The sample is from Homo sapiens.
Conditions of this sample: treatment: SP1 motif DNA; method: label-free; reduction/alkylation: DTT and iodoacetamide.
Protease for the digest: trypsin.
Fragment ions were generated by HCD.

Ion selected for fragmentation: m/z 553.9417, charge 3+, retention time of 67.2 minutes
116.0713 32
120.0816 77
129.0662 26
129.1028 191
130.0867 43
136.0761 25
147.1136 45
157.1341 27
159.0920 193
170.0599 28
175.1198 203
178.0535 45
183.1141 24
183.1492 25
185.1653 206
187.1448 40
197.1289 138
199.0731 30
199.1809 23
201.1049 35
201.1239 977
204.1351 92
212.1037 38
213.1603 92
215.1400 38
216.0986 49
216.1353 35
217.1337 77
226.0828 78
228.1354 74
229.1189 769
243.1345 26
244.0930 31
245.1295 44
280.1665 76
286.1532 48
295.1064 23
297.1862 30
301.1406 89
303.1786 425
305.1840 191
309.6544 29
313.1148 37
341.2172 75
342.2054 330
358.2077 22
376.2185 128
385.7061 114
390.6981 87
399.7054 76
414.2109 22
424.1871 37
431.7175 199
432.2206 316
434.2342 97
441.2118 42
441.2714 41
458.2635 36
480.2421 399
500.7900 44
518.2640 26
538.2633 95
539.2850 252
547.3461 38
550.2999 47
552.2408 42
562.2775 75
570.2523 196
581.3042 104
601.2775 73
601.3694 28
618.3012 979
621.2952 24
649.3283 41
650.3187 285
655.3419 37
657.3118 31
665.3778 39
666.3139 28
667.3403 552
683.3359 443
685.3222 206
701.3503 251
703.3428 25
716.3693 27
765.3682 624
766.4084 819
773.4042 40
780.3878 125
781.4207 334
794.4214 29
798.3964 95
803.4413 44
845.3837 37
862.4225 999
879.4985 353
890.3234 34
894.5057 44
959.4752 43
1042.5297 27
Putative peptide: ENSKELPPFWEQR - 99%
Modifications: none | Mass error: -1.2 ppm | From protein: Helicase-like transcription factor (HLTF, Q14527) | Species: Homo sapiens | Precursor neutral mass: 1658.803 Da | Order not fixed by the main ion series: E1-N2, S3-L6
Marked peaks:
120.0816	F immonium
159.0920	W immonium
175.1198	y1
215.1400	int. EL-CO
216.0986	a2
216.1353	int. SK
217.1337	int. PF-CO
226.0828	b2-H2O
243.1345	int. EL
244.0930	b2
245.1295	int. PF
286.1532	y2-NH3
301.1406	y4-NH3²⁺
303.1786	y2
309.6544	y4²⁺
313.1148	b3-H2O
390.6981	b7-H2O²⁺
399.7054	b7²⁺
414.2109	y3-H2O
431.7175	y6²⁺
432.2206	y3
441.2118	b4-H2O
458.2635	int. SKEL
480.2421	y7²⁺
570.2523	b5-H2O
601.2775	y4-NH3
618.3012	y4
683.3359	b6-H2O
701.3503	b6
765.3682	y5
780.3878	b7-H2O
798.3964	b7
862.4225	y6
959.4752	y7
1042.5297	b9